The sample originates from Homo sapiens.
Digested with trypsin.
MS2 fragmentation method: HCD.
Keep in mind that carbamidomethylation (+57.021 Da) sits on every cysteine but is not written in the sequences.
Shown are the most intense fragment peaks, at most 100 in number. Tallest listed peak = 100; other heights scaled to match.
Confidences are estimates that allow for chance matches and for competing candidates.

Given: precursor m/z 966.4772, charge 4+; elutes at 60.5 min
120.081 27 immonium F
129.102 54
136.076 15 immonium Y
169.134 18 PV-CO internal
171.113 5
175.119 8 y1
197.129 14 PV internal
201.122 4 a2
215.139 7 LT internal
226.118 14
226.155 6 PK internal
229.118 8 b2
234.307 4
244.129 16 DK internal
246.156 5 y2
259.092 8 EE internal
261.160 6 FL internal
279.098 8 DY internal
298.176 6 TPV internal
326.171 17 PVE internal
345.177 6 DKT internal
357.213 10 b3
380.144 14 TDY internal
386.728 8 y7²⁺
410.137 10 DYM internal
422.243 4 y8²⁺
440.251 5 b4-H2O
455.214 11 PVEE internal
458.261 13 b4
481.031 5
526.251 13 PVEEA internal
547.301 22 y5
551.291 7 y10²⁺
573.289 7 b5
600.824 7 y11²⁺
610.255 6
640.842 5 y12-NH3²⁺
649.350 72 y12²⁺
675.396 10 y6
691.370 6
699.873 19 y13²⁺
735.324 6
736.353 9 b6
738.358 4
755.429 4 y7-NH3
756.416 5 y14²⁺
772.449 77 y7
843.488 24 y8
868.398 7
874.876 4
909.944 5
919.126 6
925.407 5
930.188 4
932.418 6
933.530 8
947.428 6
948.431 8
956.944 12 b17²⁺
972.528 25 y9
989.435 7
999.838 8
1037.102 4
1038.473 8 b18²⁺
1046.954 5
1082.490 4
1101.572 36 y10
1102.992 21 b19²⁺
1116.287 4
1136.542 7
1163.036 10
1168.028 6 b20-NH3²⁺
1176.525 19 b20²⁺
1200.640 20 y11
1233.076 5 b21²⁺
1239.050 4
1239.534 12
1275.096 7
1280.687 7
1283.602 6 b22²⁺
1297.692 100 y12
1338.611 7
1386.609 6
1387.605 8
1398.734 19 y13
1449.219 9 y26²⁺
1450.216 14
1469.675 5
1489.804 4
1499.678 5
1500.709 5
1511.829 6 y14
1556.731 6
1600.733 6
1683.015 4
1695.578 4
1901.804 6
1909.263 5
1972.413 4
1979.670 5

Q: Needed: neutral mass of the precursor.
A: Take the m/z, subtract 1.00728, multiply what remains by 4, and you get 3861.880 Da.

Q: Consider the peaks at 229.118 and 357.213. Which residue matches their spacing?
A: Taking the difference yields 128.095, in agreement with lysine (K), residue mass 128.095.

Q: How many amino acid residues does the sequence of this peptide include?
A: The peptide has 34 residues.

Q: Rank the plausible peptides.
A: IDKTDYMVGSYGPRAEEYEFLTPVEEAPKGMLAR
Posterior probability: 0.99

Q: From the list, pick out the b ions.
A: b2, b3, b4, b5, b6, b17, b18, b19, b20, b21 and b22.

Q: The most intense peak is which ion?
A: For m/z 1297.692, the assignment is y12: the last 12 residues (PVEEAPKGMLAR), charge 1+.

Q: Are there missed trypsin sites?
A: After K3, R14 and K29; 3 in total.

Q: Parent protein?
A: Rho GDP-dissociation inhibitor 1 (ARHGDIA, P52565), residues 139 to 172.